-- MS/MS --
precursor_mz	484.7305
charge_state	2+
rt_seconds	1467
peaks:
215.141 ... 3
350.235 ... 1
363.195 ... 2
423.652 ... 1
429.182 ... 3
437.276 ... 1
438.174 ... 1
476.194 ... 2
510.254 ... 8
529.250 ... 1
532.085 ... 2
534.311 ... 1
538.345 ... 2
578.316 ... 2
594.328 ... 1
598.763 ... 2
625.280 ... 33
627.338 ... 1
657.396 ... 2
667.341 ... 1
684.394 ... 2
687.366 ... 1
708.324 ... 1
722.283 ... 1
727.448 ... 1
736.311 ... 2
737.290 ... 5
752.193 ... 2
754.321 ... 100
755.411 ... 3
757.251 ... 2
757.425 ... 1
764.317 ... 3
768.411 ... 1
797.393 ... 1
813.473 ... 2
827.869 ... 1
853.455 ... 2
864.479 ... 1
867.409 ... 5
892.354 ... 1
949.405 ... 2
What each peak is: y6 = 754.321, y5 = 625.280, y4 = 510.254, y7 = 867.409, y6-NH3 = 737.290, b2 = 215.141, y6-H2O = 736.311
Rank 1: TLEDFMGR
Match confidence: 99%
PTMs: none
Elemental formula: C41H65N11O14S
Calculated mass: 967.4433 Da
Bond coverage: 4 of 7
Measured neutral mass: 967.446 Da
Order not shown by the fragments: F5-R8

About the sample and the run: This sample is of Phytophthora nicotianae origin. Sample details: material: zoospore flagella membrane fraction; time: zoospore stage; medium: V8 liquid medium, then 2% water agar for 7 days, zoospores released in water; extract: membrane-enriched (Mem-PER), SDS-PAGE gel band in-gel tryptic digest. The sample was digested using trypsin. Data were collected on timsTOF Pro.